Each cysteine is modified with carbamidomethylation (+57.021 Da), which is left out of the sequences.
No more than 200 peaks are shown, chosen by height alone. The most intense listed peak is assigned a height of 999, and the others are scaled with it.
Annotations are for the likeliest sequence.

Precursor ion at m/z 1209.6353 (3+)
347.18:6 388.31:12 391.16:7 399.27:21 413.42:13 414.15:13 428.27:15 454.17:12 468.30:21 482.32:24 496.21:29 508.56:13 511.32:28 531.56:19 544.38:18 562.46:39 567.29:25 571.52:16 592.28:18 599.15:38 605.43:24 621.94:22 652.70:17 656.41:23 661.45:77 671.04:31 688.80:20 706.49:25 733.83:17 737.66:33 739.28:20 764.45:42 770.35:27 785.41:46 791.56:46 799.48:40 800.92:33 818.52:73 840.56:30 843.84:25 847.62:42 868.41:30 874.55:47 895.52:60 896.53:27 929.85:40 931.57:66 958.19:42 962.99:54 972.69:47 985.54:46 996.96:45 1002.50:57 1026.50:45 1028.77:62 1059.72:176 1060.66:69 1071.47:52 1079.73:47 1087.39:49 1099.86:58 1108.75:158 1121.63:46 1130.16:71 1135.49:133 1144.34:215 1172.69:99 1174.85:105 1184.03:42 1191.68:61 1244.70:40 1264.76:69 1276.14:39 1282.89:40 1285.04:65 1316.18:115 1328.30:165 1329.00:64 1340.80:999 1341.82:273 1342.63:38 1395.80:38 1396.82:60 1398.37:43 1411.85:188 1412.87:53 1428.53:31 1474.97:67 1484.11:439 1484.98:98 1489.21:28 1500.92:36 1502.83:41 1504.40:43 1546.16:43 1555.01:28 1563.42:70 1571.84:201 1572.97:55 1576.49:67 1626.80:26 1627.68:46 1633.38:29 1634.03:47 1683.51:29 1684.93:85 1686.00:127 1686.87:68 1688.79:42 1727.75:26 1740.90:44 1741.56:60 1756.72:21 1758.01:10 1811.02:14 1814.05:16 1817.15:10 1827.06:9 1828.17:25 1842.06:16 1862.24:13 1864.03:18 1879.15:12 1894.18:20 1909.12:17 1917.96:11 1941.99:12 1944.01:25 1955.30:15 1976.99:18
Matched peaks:
| m/z | ion |
|---|---|
| 818.52 | y8+ |
| 931.57 | y9+ +L |
| 1059.72 | y10+ +Q |
| 1172.69 | y11+ +I |
| 1340.80 | y13+ +PA |
| 1411.85 | y14+ +A |
| 1571.84 | y15+ +C |
| 1684.93 | y16+ +I |
| 1328.30 | y25++ |
| 1484.11 | y28++ +PTL |
| 1633.38 | y31++ +N(deam)AL |
| 661.45 | b6+ |
| 1108.75 | b20++ |
| 1144.34 | b21++ +A |
| 1740.90 | b33++ |
| 1135.49 | b21-H2O++ or b21-NH3++ |
| 1060.66 | y10+ iso1 |
| 1341.82 | y13+ iso1 |
| 1412.87 | y14+ iso1 |
| 1572.97 | y15+ iso1 |
Ranking:
#1 DFVN(deam)ALPTLPDSKEVESVICAPAIQLDALTTAVK 0.75

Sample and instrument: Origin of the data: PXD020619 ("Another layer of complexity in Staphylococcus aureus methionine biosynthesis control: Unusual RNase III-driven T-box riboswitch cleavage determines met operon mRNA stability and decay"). The sample analysed here came from Staphylococcus aureus subsp. aureus str. Newman. Conditions of this sample: strain: Newman; material: cells; medium: chemically defined medium without methionine; treatment: methionine addition after methionine deprivation; dose: 10 mM methionine. Digest: trypsin. Expect fragment mass errors of up to 0.5 m/z.